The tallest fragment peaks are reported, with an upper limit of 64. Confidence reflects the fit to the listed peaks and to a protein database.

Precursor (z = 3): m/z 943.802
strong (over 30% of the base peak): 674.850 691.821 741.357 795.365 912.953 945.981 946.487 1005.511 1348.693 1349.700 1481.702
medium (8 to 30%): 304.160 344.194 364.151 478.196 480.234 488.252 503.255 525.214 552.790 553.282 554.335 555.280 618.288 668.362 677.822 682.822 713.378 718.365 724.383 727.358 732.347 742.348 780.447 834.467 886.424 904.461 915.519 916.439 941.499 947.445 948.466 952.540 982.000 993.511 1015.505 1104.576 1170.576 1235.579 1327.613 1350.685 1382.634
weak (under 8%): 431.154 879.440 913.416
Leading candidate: RFESSQGINTDFVPFVPLPSDMFAK
Est. probability: 90%
Mods: none | Elemental formula: C130H193N31O38S | Share of listed intensity explained: 49% | Backbone bonds with an ion: 6 of 24 | Measured neutral mass: 2828.384 Da
Annotated peaks:
1481.70 b13
1005.51 y9
1348.69 y12
795.37 y7
741.36 b13++
912.95 b16++
691.82 b12++
674.85 y12++
1382.63 b12
724.38 y13++
732.35 b13-H2O++
554.34 PFVPL internal
1104.58 y10
1235.58 b11
364.15 FES internal
478.20 NTDF internal
503.26 y9++
552.79 y10++
682.82 b12-H2O++
618.29 b11++

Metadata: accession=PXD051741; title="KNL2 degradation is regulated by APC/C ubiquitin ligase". The sample comes from Arabidopsis thaliana. Experimental condition: extract: IgG bead affinity purification, in-gel tryptic digest. The sample was digested using trypsin. The data come from maXis.